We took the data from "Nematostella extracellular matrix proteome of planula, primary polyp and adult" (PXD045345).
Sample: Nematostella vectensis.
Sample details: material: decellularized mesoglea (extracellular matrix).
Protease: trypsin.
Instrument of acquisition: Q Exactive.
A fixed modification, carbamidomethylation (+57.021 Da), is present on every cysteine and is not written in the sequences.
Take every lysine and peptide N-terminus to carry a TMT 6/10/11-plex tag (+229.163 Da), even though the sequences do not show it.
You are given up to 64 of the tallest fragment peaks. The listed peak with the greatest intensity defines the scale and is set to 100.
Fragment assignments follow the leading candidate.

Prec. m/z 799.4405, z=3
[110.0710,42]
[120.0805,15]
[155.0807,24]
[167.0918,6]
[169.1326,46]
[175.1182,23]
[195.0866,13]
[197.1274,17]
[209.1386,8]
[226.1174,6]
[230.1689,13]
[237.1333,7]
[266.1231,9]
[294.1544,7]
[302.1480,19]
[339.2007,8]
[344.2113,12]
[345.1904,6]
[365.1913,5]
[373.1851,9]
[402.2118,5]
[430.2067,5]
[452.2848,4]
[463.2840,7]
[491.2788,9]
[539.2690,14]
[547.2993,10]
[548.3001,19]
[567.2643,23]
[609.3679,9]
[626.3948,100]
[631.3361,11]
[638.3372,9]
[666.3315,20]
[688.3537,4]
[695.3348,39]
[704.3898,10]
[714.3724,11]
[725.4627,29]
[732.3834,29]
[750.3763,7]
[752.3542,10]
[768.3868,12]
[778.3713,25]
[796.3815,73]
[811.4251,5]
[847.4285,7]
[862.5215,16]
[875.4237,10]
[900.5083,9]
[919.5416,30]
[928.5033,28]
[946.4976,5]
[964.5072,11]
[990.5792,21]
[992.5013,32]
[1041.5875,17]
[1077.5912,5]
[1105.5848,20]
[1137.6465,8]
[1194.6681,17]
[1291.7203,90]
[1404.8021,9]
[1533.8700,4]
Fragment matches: [(626.3948, "y6"), (1291.7203, "y13"), (796.3815, "b5"), (169.1326, "int(PV-CO)"), (110.0710, "H immonium"), (695.3348, "b4"), (992.5013, "b7"), (919.5416, "y9"), (732.3834, "b5-CH4SO"), (725.4627, "y7"), (928.5033, "b7-CH4SO"), (778.3713, "b5-H2O"), (155.0807, "int(PG)"), (567.2643, "int(PGFAGH)"), (175.1182, "y1"), (990.5792, "y10"), (1105.5848, "b8"), (302.1480, "int(PGF)"), (548.3001, "b3"), (1041.5875, "b8-CH4SO"), (197.1274, "int(PV)"), (1194.6681, "y12"), (862.5215, "y8"), (120.0805, "F immonium"), (230.1689, "cleaved tag"), (195.0866, "int(GH)"), (344.2113, "b1"), (768.3868, "a5"), (964.5072, "a7"), (631.3361, "b4-CH4SO"), (875.4237, "b6-H2O"), (491.2788, "b2"), (1404.8021, "y14"), (266.1231, "int(AGH)"), (609.3679, "y6-NH3"), (373.1851, "int(PGFA)"), (1137.6465, "y11"), (209.1386, "int(HV-CO)"), (339.2007, "int(PAGL)"), (463.2840, "a2"), (294.1544, "int(GHV)"), (237.1333, "int(HV)"), (167.0918, "int(GH-CO)"), (226.1174, "int(PAG)"), (1077.5912, "a8"), (430.2067, "int(PGFAG)"), (365.1913, "int(AGHV)"), (452.2848, "int(PAGLL)")]
Match: NFGM[+15.9949]TPVLPGFAGHVPAGLLR
Match confidence: confident, 99%
Modified residues: oxidation on M4
Chemical formula: C108[13C]4H175N28[15N]O27S
Calculated mass: 2395.3037 Da
Error: -1.7 ppm
Share of listed intensity explained: 88%
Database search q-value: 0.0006
Protein: Alpha-N-acetylglucosaminidase (NEMVEDRAFT_v1g89359, A7RQ06)
Protein positions: 173-193
Species: Nematostella vectensis
Observed mass: 2395.300 Da
Stretches of unproven order: P6-V7, P16-L20